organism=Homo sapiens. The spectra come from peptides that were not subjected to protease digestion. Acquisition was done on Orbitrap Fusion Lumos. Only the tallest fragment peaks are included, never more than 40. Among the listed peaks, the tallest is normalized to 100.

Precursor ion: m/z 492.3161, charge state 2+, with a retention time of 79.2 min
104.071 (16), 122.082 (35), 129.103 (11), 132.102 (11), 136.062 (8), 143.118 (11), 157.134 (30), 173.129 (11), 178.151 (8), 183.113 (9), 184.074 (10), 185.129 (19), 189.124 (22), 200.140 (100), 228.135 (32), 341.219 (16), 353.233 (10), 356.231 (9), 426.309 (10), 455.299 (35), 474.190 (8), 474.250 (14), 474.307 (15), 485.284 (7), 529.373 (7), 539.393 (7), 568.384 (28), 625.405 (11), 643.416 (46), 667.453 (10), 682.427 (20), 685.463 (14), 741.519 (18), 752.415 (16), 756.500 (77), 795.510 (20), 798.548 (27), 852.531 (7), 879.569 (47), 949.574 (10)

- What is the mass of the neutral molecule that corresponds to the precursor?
  Result 982.618 Da; calc: (m/z − 1.00728) × 2.

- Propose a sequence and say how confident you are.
  NLLNKVLGI (prob. 0.99)

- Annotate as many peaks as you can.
  132.102: y1
189.124: y2
200.140: a2
228.135: b2
341.219: b3
356.231: int(LNK)
455.299: int(LNKV)
529.373: y5
643.416: y6
682.427: b6
756.500: y7
795.510: b7
852.531: b8

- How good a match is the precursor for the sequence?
  The calculated m/z equals 492.3160; accordingly, the error equals +0.1 ppm.